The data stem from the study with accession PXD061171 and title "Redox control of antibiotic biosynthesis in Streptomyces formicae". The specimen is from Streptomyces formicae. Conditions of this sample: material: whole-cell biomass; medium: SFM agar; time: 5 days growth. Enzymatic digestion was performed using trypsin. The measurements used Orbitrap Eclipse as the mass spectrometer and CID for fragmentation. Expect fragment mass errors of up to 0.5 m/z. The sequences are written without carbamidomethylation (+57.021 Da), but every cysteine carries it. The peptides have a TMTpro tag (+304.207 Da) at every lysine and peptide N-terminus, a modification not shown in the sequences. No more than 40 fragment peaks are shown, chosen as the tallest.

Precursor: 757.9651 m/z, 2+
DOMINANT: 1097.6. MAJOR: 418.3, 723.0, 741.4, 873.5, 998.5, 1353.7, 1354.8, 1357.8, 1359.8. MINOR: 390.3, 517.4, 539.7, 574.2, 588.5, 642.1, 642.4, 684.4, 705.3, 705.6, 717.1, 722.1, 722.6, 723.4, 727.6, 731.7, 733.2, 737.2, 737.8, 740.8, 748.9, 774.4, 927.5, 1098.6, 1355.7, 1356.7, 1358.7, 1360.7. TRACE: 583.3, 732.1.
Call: IVAGEVPATVVR, 90%
Elemental formula: C62[13C]7H120N16[15N]2O19
Theoretical neutral mass: 1513.9153 Da
Matched intensity: 48%
Backbone bonds with an ion: 5 of 11
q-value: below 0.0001
Precursor neutral mass: 1513.916 Da
Ions assigned: 390.3 [a1+] | 418.3 [b1+] | 517.4 [b2+] | 588.5 [b3+] | 642.4 [y6+] | 723.4 [y7-H2O+] | 741.4 [y7+] | 748.9 [prec-H2O++] | 774.4 [b5+] | 873.5 [b6+] | 927.5 [y9+] | 998.5 [y10+] | 1097.6 [y11+] | 1098.6 [y11+ isotope]